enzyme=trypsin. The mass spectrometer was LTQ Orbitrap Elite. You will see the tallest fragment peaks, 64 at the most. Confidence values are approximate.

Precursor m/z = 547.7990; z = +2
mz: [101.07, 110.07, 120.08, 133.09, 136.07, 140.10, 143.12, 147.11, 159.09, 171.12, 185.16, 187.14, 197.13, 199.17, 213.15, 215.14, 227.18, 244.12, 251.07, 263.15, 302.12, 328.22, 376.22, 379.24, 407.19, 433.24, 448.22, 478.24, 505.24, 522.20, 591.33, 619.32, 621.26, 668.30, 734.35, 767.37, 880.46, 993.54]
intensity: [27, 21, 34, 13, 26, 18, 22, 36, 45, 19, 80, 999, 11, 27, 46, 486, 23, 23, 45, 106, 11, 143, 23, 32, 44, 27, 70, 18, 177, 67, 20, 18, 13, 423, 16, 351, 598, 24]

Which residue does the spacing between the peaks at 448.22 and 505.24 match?
The interval measures 57.02 and matches glycine (G), residue mass 57.02.

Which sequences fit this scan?
- TLLVYGWDK (0.99)

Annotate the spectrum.
187.14 = a2; 880.46 = y7; 215.14 = b2; 668.30 = y5; 767.37 = y6; 505.24 = y4; 328.22 = b3; 448.22 = y3; 522.20 = internal-YGWD; 159.09 = W immonium; 147.11 = y1; 433.24 = internal-LVYG; 136.07 = Y immonium; 993.54 = y8; 376.22 = internal-LVY; 244.12 = y4-H2O++; 302.12 = internal-WD; 197.13 = b2-H2O

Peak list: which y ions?
y1, y3, y4, y5, y6, y7 and y8.

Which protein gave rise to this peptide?
Sushi domain-containing protein (HPBE_LOCUS24198, A0A183GNC9), residues 81 to 89.